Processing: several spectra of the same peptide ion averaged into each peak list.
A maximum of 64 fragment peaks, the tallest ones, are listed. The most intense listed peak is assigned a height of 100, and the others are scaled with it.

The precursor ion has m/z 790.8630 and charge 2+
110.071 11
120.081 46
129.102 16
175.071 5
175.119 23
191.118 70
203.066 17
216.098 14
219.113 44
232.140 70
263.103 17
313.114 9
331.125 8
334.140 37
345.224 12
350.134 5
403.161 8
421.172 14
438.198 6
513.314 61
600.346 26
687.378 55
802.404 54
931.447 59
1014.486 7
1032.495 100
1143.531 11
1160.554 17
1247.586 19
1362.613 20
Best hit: AFDSQTEDSSPAIGR
Match probability: 0.99
PTMs: none | Chemical formula: C65H101N19O27 | Calculated monoisotopic mass: 1579.7114 Da | Bond coverage: 12 of 14 | Protein's organism: Escherichia coli | Order not fixed by the main ion series: A1-F2, P11-A12
Marked peaks:
110.071 11 unknown
120.081 46 Imm-F
129.102 16 unknown
175.071 5 internal SS
175.119 23 y1
191.118 70 a2
203.066 17 internal DS
216.098 14 internal SQ
219.113 44 b2
232.140 70 y2
263.103 17 internal FD
313.114 9 internal DSQ-H2O
331.125 8 internal DSQ
334.140 37 b3
345.224 12 y3
350.134 5 internal FDS
403.161 8 b4-H2O
421.172 14 b4
438.198 6 unknown
513.314 61 y5
600.346 26 y6
687.378 55 y7
802.404 54 y8
931.447 59 y9
1014.486 7 y10-H2O
1032.495 100 y10
1143.531 11 y11-NH3
1160.554 17 y11
1247.586 19 y12
1362.613 20 y13

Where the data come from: The sample derives from Escherichia coli. Fragmentation: HCD.